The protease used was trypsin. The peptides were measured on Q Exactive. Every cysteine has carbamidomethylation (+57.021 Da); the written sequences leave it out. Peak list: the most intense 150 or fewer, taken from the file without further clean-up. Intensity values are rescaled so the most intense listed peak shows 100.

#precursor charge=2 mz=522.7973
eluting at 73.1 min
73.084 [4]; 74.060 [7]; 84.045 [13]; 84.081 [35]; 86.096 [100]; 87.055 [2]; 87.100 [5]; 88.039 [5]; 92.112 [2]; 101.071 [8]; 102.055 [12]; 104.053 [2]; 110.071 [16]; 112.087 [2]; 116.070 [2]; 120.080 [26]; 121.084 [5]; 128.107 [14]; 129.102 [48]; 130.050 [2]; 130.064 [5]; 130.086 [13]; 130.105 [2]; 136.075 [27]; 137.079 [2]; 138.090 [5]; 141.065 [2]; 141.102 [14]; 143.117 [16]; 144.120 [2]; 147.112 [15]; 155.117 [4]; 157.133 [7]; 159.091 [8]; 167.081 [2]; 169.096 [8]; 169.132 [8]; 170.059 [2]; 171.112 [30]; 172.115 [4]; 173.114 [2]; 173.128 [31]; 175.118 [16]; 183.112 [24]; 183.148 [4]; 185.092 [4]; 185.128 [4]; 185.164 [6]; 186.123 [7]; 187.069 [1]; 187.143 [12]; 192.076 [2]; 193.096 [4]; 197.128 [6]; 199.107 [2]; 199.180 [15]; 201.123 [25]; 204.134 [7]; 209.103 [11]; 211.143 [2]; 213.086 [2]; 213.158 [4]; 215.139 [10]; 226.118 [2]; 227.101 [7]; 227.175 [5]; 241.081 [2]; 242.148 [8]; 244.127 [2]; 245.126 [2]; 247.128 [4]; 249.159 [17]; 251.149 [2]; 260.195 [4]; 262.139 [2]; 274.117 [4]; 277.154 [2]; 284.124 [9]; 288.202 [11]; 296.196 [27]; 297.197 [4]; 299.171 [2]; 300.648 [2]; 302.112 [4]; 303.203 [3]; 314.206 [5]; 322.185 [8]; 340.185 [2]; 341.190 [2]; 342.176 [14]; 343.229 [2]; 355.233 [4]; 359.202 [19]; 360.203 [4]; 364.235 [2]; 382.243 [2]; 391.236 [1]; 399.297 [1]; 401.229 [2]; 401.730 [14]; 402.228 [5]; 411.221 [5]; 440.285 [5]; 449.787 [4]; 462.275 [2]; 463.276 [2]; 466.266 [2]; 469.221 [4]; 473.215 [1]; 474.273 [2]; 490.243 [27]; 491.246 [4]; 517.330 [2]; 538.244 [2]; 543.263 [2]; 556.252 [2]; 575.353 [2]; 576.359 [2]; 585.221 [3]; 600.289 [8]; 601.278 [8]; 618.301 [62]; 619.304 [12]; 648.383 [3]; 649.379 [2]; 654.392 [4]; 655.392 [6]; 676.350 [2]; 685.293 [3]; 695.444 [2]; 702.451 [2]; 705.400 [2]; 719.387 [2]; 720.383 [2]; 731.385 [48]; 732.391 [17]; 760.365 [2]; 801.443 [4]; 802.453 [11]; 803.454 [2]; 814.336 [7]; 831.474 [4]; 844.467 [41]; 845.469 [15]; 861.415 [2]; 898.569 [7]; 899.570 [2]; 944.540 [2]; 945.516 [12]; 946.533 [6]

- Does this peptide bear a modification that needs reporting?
  Modifications to report: none.

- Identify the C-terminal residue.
  Arginine, written R.

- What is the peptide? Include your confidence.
  VTLIQMPSR (99%)

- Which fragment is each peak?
  175.118 is y1+, 359.202 is y3+, 490.243 is y4+, 618.301 is y5+, 731.385 is y6+, 844.467 is y7+, 945.516 is y8+, 201.123 is b2+, 314.206 is b3+, 245.126 is y2-NH3+, 341.190 is y3-H2O+, 342.176 is y3-NH3+, 473.215 is y4-NH3+, 600.289 is y5-H2O+, 601.278 is y5-NH3+, 300.648 is y5-H2O++, 183.112 is b2-H2O+, 296.196 is b3-H2O+, 173.128 is a2+, 167.081 is int. PS-H2O, 185.092 is int. PS, 187.143 is int. TL-CO, 197.128 is int. TL-H2O, 199.180 is int. LI-CO, 215.139 is int. TL, 227.175 is int. LI, 242.148 is int. IQ, 355.233 is int. LIQ, 74.060 is imm. T, 84.045 is imm. Q-NH3, 86.096 is imm. L/I, 101.071 is imm. Q, 104.053 is imm. M, 112.087 is imm. R-NH3, 87.100 is imm. L/I 13C, 297.197 is b3-H2O+ 13C, 360.203 is y3+ 13C, 491.246 is y4+ 13C, 619.304 is y5+ 13C, 732.391 is y6+ 13C, 845.469 is y7+ 13C

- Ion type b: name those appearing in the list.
  b2 and b3.